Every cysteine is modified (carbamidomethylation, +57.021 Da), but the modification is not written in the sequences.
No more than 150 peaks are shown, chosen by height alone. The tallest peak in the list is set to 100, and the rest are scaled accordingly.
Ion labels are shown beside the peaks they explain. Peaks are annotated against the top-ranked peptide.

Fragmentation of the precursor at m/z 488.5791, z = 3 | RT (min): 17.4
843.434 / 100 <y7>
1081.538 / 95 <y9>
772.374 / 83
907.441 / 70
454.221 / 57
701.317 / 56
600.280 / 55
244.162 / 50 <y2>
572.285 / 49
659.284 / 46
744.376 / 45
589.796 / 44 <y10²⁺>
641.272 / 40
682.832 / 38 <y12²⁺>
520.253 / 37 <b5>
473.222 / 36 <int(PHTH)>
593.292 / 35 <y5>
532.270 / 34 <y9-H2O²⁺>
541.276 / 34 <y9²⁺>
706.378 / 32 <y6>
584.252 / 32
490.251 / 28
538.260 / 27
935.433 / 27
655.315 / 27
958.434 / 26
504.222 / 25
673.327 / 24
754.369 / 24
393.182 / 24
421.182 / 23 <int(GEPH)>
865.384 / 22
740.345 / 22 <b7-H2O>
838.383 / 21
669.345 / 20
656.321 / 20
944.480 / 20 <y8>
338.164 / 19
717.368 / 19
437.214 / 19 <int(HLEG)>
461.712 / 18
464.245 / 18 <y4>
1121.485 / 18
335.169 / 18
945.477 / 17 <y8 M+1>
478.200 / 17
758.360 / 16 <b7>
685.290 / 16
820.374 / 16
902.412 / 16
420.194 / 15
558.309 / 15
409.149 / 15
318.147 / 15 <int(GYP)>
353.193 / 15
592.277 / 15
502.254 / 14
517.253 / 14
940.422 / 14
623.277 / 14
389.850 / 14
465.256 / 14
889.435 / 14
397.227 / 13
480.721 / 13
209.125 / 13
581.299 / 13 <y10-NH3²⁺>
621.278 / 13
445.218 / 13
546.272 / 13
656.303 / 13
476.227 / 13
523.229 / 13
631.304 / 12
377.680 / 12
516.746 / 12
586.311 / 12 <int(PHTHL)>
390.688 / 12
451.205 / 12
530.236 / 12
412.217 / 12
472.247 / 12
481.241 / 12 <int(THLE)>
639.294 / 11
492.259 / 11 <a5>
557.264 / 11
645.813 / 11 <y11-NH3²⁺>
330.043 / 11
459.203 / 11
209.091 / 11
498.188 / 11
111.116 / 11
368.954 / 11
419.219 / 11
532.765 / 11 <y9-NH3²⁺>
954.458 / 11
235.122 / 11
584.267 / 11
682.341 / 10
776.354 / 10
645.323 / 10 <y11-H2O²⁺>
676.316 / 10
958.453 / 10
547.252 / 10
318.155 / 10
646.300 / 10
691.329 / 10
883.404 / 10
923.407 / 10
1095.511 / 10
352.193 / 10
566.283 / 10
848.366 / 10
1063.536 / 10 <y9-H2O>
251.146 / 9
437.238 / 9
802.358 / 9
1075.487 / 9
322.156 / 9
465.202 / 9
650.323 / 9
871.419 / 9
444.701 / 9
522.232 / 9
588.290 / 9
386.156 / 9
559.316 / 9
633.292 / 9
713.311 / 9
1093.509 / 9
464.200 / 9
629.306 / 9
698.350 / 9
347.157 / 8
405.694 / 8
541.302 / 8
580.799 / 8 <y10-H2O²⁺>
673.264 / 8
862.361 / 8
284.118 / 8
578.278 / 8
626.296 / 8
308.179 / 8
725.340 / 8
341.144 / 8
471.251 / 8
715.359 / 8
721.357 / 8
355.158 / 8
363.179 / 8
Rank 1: VGEPHTHLEGYPK
ID confidence: 0.99
Other candidates: none
Mods: none
Chemical formula: C66H98N18O20
Monoisotopic mass: 1462.7205 Da
Explained intensity: 28%
Cleavages seen: 9 of 12
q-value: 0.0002

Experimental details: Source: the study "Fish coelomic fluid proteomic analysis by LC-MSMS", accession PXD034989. Digest: trypsin. Instrument of acquisition: timsTOF Pro.